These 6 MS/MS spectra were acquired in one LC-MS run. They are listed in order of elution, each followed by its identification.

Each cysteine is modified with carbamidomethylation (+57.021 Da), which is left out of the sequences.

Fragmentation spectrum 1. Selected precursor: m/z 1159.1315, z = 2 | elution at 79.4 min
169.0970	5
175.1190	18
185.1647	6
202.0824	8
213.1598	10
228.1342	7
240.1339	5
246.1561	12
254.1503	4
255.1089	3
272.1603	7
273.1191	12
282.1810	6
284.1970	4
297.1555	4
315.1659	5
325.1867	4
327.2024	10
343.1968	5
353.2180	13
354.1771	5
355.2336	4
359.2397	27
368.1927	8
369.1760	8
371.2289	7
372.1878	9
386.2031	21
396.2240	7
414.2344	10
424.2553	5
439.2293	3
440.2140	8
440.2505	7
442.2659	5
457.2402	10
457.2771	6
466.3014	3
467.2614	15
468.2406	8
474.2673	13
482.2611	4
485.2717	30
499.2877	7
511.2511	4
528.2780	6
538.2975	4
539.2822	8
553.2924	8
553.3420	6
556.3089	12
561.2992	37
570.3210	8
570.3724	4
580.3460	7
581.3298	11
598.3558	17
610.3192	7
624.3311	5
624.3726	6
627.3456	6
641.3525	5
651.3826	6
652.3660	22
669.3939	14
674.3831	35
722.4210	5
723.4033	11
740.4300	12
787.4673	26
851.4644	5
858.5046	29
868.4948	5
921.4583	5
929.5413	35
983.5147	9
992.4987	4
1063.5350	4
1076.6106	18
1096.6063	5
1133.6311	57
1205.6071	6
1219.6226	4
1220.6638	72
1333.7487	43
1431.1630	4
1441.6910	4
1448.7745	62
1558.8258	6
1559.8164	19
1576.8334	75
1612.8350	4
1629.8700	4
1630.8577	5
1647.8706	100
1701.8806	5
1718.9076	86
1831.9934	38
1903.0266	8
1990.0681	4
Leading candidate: VLNSALAAQDLSGFAALLSDIAR via the M+1 peak
Confidence in the match: 99%
Not ruled out: none in contention
Identified fragments: 175.1190 is y1 | 185.1647 is a2 | 202.0824 is int(NS) | 213.1598 is b2 | 228.1342 is int(LN) | 246.1561 is y2 | 254.1503 is int(SAL-H2O) | 255.1089 is int(NSA-H2O) | 272.1603 is int(SAL) | 273.1191 is int(NSA) | 297.1555 is int(LNS-H2O) | 315.1659 is int(LNS) | 327.2024 is b3 | 343.1968 is int(SALA) | 359.2397 is y3 | 386.2031 is int(LNSA) | 396.2240 is b4-H2O | 414.2344 is b4 | 457.2402 is y4-NH3 | 457.2771 is a5 | 467.2614 is b5-H2O | 468.2406 is b5-NH3 | 474.2673 is y4 | 485.2717 is b5 | 561.2992 is y5 | 580.3460 is b6-H2O | 581.3298 is b6-NH3 | 598.3558 is b6 | 651.3826 is b7-H2O | 652.3660 is b7-NH3 | 669.3939 is b7 | 674.3831 is y6 | 722.4210 is b8-H2O | 723.4033 is b8-NH3 | 740.4300 is b8 | 787.4673 is y7 | 851.4644 is b9-NH3 | 858.5046 is y8 | 868.4948 is b9 | 929.5413 is y9 | 983.5147 is b10 | 1076.6106 is y10 | 1096.6063 is b11 | 1133.6311 is y11 | 1220.6638 is y12 | 1333.7487 is y13 | 1448.7745 is y14 | 1558.8258 is y15-H2O | 1559.8164 is y15-NH3 | 1576.8334 is y15 | 1629.8700 is y16-H2O | 1630.8577 is y16-NH3 | 1647.8706 is y16 | 1701.8806 is y17-NH3 | 1718.9076 is y17 | 1831.9934 is y18 | 1903.0266 is y19 | 1990.0681 is y20

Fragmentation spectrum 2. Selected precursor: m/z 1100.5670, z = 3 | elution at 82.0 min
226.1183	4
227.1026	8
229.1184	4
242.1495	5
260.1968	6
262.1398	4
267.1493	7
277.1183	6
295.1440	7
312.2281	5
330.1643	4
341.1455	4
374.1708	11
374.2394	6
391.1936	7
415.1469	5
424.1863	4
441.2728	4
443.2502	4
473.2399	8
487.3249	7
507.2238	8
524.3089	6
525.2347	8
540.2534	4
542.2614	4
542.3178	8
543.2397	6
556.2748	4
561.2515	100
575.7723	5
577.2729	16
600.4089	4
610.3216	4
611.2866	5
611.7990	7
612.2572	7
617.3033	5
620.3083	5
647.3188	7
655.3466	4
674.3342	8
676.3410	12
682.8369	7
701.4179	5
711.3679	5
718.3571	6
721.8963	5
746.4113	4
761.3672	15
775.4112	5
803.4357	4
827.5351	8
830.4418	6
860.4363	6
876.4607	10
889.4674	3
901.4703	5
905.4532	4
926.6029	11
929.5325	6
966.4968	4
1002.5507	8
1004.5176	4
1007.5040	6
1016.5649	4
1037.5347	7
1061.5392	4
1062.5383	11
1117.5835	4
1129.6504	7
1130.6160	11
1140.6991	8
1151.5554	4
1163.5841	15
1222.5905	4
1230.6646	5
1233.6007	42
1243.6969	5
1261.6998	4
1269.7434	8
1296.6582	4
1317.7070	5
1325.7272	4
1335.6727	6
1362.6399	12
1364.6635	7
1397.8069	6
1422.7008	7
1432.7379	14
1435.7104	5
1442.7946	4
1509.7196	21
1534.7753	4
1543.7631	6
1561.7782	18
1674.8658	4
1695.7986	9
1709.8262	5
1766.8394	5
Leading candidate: VLVETPSYLGALQAFSLFEPEFVSIPSDDK via the M+1 peak
Confidence in the match: 99%
Not ruled out: none in contention
Identified fragments: 242.1495 is int(LGA) | 262.1398 is y2 | 312.2281 is b3 | 330.1643 is int(VET) | 374.1708 is int(FEP) | 415.1469 is int(PSDD) | 441.2728 is b4 | 443.2502 is int(LVET) | 473.2399 is int(PEFV) | 524.3089 is b5-H2O | 542.3178 is b5 | 543.2397 is y5-H2O | 561.2515 is y5 | 617.3033 is y11^2 | 674.3342 is y6 | 761.3672 is y7 | 860.4363 is y8 | 889.4674 is b8 | 1002.5507 is b9 | 1007.5040 is y9 | 1130.6160 is b11 | 1233.6007 is y11 | 1243.6969 is b12 | 1362.6399 is y12 | 1442.7946 is b14 | 1509.7196 is y13 | 1543.7631 is y28^2 | 1709.8262 is y15

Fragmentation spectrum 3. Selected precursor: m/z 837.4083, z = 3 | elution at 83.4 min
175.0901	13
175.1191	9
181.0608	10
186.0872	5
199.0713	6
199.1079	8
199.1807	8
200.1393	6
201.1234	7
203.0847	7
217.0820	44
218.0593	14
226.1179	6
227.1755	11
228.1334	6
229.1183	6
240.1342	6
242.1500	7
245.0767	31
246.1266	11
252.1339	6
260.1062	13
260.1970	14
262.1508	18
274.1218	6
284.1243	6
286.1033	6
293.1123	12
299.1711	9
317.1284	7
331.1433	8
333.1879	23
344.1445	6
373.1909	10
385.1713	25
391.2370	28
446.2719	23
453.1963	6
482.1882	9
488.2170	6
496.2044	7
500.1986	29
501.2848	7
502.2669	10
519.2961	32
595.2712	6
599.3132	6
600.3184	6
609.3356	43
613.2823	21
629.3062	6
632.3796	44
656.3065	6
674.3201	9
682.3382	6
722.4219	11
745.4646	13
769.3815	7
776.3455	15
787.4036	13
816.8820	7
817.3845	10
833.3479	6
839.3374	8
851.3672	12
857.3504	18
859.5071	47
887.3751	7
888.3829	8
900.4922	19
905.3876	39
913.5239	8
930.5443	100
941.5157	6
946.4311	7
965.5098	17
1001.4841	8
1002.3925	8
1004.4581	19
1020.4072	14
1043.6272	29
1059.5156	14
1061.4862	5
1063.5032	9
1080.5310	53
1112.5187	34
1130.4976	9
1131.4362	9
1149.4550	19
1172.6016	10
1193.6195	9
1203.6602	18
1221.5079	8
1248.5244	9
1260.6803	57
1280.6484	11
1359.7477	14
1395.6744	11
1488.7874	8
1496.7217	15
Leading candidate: DEPTADDLYEVGCIANILQMLK via the M+2 peak
Confidence in the match: 99%
Not ruled out: none in contention
Identified fragments: 217.0820 is a2 | 245.0767 is b2 | 260.1970 is y2 | 299.1711 is int(IAN) | 317.1284 is int(VGC) | 331.1433 is int(GCI) | 344.1445 is int(DDL) | 373.1909 is int(LQM) | 385.1713 is int(PTAD) | 391.2370 is y3 | 496.2044 is b5-H2O | 500.1986 is int(PTADD) | 501.2848 is y4-H2O | 502.2669 is y4-NH3 | 519.2961 is y4 | 613.2823 is int(PTADDL) | 632.3796 is y5 | 745.4646 is y6 | 839.3374 is b8-H2O | 857.3504 is b8 | 859.5071 is y7 | 913.5239 is y8-NH3 | 930.5443 is y8 | 1020.4072 is b9 | 1043.6272 is y9 | 1149.4550 is b10 | 1203.6602 is y10 | 1248.5244 is b11 | 1260.6803 is y11 | 1359.7477 is y12 | 1488.7874 is y13

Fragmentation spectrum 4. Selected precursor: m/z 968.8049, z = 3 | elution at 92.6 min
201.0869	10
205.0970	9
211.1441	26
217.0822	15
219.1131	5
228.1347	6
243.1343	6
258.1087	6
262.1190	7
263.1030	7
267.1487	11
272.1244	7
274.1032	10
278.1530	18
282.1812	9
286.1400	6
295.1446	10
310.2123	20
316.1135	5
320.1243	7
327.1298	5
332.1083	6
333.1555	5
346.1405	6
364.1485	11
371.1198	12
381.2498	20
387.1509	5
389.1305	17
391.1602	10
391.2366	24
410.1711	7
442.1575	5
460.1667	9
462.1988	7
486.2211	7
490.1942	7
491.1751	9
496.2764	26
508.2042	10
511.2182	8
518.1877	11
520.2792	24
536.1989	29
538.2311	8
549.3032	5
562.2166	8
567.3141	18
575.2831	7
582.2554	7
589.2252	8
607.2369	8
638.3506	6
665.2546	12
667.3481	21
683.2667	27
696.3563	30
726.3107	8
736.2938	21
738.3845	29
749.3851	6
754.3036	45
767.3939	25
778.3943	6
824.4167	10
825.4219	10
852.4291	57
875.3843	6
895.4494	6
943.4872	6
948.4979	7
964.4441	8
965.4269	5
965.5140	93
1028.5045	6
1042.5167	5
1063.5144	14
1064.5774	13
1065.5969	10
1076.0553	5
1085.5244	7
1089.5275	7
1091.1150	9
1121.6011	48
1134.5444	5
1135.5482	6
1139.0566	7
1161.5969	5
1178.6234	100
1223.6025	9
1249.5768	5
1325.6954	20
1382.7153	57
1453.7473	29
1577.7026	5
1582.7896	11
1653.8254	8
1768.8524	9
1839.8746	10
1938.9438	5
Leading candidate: GDTDFFAPIVADAEAGFGGVLNAFELMK via the M+2 peak
Confidence in the match: 99%
Not ruled out: none in contention
Identified fragments: 201.0869 is int(AE) | 205.0970 is int(GF) | 211.1441 is int(PI) | 217.0822 is int(DT) | 219.1131 is int(FA) | 228.1347 is int(LN) | 243.1343 is int(EL) | 258.1087 is int(ADA) | 262.1190 is int(GFG) | 263.1030 is int(DF) | 267.1487 is int(FF-CO) | 272.1244 is int(AEA) | 274.1032 is b3 | 278.1530 is y2 | 282.1812 is int(API) | 286.1400 is int(VAD) | 295.1446 is int(FF) | 310.2123 is int(PIV) | 316.1135 is int(DAE) | 332.1083 is int(DTD) | 333.1555 is int(NAF) | 346.1405 is int(TDF-H2O) | 364.1485 is int(TDF) | 371.1198 is b4-H2O | 381.2498 is int(APIV) | 387.1509 is int(ADAE) | 389.1305 is b4 | 391.2366 is y3 | 410.1711 is int(DFF) | 462.1988 is int(NAFE) | 496.2764 is int(PIVAD) | 508.2042 is a5 | 511.2182 is int(TDFF) | 518.1877 is b5-H2O | 520.2792 is y4 | 536.1989 is b5 | 567.3141 is int(PIVADA) | 665.2546 is b6-H2O | 667.3481 is y5 | 683.2667 is b6 | 726.3107 is a7 | 736.2938 is b7-H2O | 738.3845 is y6 | 754.3036 is b7 | 852.4291 is y7 | 964.4441 is b9 | 965.5140 is y8 | 1063.5144 is b10 | 1064.5774 is y9 | 1121.6011 is y10 | 1134.5444 is b11 | 1135.5482 is b11 M+1 | 1161.5969 is y11-NH3 | 1178.6234 is y11 | 1249.5768 is b12 | 1325.6954 is y12 | 1382.7153 is y13 | 1453.7473 is y14 | 1577.7026 is b16 | 1582.7896 is y15 | 1653.8254 is y16 | 1768.8524 is y17 | 1938.9438 is y19

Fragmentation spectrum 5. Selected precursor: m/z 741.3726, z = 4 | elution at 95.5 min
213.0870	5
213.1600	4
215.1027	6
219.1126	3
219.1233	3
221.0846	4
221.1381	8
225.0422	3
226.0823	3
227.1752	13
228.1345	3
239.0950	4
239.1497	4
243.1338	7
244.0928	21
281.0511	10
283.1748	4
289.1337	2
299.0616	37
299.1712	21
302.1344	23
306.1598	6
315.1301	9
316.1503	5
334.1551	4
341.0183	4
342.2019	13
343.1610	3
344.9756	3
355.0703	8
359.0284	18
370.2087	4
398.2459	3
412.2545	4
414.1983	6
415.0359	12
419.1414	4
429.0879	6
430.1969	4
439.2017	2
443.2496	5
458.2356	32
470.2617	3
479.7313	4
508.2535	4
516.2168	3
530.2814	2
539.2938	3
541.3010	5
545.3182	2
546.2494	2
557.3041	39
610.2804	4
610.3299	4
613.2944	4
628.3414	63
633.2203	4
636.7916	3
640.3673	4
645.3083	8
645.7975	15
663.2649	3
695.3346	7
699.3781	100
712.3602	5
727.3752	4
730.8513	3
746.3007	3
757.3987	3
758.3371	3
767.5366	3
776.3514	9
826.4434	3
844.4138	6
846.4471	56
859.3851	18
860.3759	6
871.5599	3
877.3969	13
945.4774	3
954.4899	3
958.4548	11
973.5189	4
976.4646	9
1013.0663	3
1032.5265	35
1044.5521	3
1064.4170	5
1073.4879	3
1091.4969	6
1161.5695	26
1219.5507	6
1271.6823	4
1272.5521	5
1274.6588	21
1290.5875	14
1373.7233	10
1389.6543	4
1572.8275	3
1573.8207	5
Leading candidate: LLDTSDMTVDQAVAQVLEWFAAVRPDA via the M+1 peak
Confidence in the match: 99%
Not ruled out: none in contention
Identified fragments: 213.0870 is int(PD) | 213.1600 is int(VL) | 215.1027 is int(VD) | 219.1126 is int(FA) | 227.1752 is b2 | 228.1345 is int(QV) | 243.1338 is int(LE) | 244.0928 is int(DQ) | 299.1712 is int(QAV) | 302.1344 is y3 | 306.1598 is y6-NH3^2 | 315.1301 is int(DQA) | 316.1503 is int(TVD) | 334.1551 is int(WF) | 342.2019 is b3 | 343.1610 is int(VDQ) | 370.2087 is int(QAVA) | 412.2545 is int(AQVL) | 414.1983 is int(VDQA) | 419.1414 is int(DTSD) | 443.2496 is b4 | 458.2356 is y4 | 470.2617 is int(QVLE) | 508.2535 is y9-NH3^2 | 530.2814 is b5 | 539.2938 is y5-H2O | 557.3041 is y5 | 610.3299 is y6-H2O | 628.3414 is y6 | 645.3083 is b6 | 699.3781 is y7 | 758.3371 is b7-H2O | 776.3514 is b7 | 846.4471 is y8 | 859.3851 is b8-H2O | 877.3969 is b8 | 958.4548 is b9-H2O | 976.4646 is b9 | 1032.5265 is y9 | 1073.4879 is b10-H2O | 1091.4969 is b10 | 1161.5695 is y10 | 1219.5507 is b11 | 1274.6588 is y11 | 1290.5875 is b12 | 1373.7233 is y12 | 1389.6543 is b13 | 1572.8275 is y14 | 1573.8207 is y14 M+1

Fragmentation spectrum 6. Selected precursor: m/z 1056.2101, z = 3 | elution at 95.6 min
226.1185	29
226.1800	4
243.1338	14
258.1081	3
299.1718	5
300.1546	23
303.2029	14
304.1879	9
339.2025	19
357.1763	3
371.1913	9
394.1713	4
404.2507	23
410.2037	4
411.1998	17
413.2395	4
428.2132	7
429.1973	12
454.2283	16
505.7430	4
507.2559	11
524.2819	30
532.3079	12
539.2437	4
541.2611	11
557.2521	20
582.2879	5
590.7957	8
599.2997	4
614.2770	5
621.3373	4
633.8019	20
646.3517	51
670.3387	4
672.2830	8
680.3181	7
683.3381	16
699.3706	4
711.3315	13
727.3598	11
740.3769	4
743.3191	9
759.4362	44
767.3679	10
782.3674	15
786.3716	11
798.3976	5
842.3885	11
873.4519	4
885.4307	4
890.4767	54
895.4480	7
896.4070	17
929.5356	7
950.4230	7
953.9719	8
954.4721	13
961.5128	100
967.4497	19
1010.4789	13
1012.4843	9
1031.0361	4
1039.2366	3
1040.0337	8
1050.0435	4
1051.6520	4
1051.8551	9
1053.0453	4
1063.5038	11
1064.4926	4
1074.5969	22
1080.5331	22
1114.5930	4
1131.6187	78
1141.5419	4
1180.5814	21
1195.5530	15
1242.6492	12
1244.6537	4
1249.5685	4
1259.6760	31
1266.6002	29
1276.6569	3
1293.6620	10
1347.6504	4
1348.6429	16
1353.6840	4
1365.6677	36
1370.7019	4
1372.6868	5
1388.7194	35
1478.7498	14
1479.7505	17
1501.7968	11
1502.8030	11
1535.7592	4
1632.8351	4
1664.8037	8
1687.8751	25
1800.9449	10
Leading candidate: ANPQIDQEALDAVIGEIEQGIAMLNQTVGK via the M+1 peak
Confidence in the match: 99%
Not ruled out: none in contention
Identified fragments: 226.1185 is int(PQ) | 243.1338 is int(EI) | 258.1081 is int(QE) | 299.1718 is int(QGI) | 300.1546 is int(ALD) | 303.2029 is y3 | 339.2025 is int(PQI) | 357.1763 is int(QID) | 371.1913 is int(IEQ) | 394.1713 is b4-NH3 | 404.2507 is y4 | 411.1998 is b4 | 413.2395 is int(IGEI) | 428.2132 is int(IEQG) | 429.1973 is int(EALD) | 454.2283 is int(PQID) | 507.2559 is b5-NH3 | 524.2819 is b5 | 532.3079 is y5 | 582.2879 is int(PQIDQ) | 621.3373 is y12-H2O^2 | 646.3517 is y6 | 711.3315 is int(PQIDQE) | 759.4362 is y7 | 767.3679 is b7 | 873.4519 is y8-NH3 | 890.4767 is y8 | 896.4070 is b8 | 950.4230 is b9-NH3 | 961.5128 is y9 | 967.4497 is b9 | 1063.5038 is b10-NH3 | 1074.5969 is y10 | 1080.5331 is b10 | 1114.5930 is y11-NH3 | 1131.6187 is y11 | 1195.5530 is b11 | 1242.6492 is y12-NH3 | 1249.5685 is b12-NH3 | 1259.6760 is y12 | 1266.6002 is b12 | 1347.6504 is b13-H2O | 1348.6429 is b13-NH3 | 1365.6677 is b13 | 1370.7019 is y13-H2O | 1388.7194 is y13 | 1478.7498 is b14 | 1479.7505 is b14 M+1 | 1501.7968 is y14 | 1502.8030 is y14 M+1 | 1535.7592 is b15 | 1664.8037 is b16 | 1687.8751 is y16 | 1800.9449 is y17

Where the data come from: The sample was sourced from Cupriavidus necator H16. Experimental condition: strain: H16 (DSM 428); genome: GCA_000009285.2; material: whole cells; setting: chemostat steady state; medium: minimal medium, ammonium limitation (fructose carbon source); dilution rate: 0.20 per hour. The proteins were cleaved with trypsin. MS2 spectra: HCD, acquired on Q Exactive HF.